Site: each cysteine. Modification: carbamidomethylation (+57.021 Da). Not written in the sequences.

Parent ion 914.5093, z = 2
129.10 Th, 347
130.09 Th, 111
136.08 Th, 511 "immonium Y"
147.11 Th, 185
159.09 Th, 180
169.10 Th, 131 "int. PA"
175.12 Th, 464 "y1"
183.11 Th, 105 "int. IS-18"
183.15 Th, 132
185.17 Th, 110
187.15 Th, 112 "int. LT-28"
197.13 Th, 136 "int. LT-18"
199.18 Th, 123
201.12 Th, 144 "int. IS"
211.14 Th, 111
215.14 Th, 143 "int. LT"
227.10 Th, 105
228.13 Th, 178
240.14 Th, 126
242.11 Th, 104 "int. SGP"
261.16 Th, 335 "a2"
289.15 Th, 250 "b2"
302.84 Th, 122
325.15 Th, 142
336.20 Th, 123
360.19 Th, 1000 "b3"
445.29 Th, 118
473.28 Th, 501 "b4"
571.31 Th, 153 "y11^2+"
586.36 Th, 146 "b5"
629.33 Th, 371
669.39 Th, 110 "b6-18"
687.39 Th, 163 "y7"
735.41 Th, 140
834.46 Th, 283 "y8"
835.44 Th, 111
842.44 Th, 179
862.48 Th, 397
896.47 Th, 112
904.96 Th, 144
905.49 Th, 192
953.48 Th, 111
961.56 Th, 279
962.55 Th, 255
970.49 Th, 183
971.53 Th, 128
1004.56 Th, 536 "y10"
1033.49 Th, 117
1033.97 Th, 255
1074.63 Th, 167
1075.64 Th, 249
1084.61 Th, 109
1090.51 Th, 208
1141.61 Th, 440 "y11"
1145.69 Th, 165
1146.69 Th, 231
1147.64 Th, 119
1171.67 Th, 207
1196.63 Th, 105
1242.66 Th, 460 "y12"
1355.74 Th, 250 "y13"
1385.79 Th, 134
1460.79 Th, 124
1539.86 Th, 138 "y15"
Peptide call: [+26.0157]-VYAILTHGIFSGPAISR
Chance of being right: 85%
Also possible: none of these (15%)
Modified residues: an acetaldehyde adduct on the N-terminus
Monoisotopic mass: 1827.0043 Da
Precursor mass error: -0.1 ppm
Bonds covered: 9 of 16
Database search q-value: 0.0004

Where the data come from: The sample originates from Mus musculus. Conditions of this sample: strain: C57BL/6; material: jejunum enterocytes. Enzyme used for proteolysis: trypsin. Which fragmentation method? HCD.